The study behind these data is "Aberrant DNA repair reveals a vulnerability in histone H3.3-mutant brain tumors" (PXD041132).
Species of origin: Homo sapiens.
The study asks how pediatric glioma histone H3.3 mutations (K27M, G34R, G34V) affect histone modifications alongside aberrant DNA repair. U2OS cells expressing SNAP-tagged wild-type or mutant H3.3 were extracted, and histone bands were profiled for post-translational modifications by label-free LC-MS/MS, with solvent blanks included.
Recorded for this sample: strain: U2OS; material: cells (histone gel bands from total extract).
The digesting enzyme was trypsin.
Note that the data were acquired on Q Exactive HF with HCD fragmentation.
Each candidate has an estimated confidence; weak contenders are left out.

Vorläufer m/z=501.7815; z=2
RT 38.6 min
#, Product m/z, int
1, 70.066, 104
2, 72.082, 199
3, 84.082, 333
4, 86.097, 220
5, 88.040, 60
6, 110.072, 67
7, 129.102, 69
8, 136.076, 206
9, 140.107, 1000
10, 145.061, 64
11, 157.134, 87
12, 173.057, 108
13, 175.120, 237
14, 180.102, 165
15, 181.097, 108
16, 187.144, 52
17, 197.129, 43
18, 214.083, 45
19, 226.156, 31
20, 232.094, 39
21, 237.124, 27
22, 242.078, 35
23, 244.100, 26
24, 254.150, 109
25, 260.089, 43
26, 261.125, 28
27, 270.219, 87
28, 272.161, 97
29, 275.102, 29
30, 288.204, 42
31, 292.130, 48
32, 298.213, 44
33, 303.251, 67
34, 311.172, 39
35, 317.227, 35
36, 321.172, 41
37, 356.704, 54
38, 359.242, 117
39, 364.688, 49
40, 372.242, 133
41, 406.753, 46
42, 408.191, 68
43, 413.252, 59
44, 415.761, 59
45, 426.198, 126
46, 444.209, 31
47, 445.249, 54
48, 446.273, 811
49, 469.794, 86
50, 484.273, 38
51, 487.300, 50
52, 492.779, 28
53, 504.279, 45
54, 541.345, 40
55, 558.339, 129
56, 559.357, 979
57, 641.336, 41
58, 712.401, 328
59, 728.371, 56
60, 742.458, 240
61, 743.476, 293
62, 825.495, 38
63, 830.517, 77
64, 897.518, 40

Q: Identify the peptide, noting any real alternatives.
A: DGSK(+56.03)LSK(+56.03)R
Probability correct: 90%

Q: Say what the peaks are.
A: 86.097 -> immonium L/I, 88.040 -> a1+, 145.061 -> a2+, 173.057 -> b2+, 175.120 -> y1+, 232.094 -> a3+, 242.078 -> b3-H2O+, 254.150 -> int(SK(+56.03)-H2O), 260.089 -> b3+, 270.219 -> int(K(+56.03)L-CO), 272.161 -> int(SK(+56.03)), 298.213 -> int(K(+56.03)L), 359.242 -> y2+, 372.242 -> y5++, 406.753 -> y6-H2O++, 415.761 -> y6++, 426.198 -> b4-H2O+, 444.209 -> b4+, 446.273 -> y3+, 492.779 -> precursor-H2O++, 541.345 -> y4-H2O+, 559.357 -> y4+, 743.476 -> y5+, 830.517 -> y6+

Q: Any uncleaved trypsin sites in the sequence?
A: Missed sites: 0.